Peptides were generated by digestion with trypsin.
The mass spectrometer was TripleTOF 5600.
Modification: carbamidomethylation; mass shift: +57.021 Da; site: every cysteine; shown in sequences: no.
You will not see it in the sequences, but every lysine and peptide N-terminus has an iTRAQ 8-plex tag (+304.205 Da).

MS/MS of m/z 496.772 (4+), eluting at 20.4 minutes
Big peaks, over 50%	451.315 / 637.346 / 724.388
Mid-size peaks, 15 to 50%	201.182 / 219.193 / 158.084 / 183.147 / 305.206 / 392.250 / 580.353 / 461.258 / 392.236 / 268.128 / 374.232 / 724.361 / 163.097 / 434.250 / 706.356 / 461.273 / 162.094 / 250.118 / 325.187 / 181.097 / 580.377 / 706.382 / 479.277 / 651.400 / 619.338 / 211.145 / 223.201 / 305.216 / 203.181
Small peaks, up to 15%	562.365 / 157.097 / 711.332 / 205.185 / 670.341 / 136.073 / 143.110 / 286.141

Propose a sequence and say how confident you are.
SSTGSPTSPLNAEK, probability 99%

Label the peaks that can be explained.
y1 (451.315), y2 (580.353), y3 (651.400), b1 (392.250), b2 (479.277), b4 (637.346), b5 (724.388), b2-H2O (461.273), b4-H2O (619.338), b5-H2O (706.356), internal SPT-H2O (268.128), internal SPT (286.141), internal PLN (325.187)

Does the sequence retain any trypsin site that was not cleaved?
No missed cleavages.

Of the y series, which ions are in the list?
y1, y2 and y3.

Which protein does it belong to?
Myosin light chain kinase, smooth muscle (MYLK, A0ABI7XV90), residues 1924 to 1937.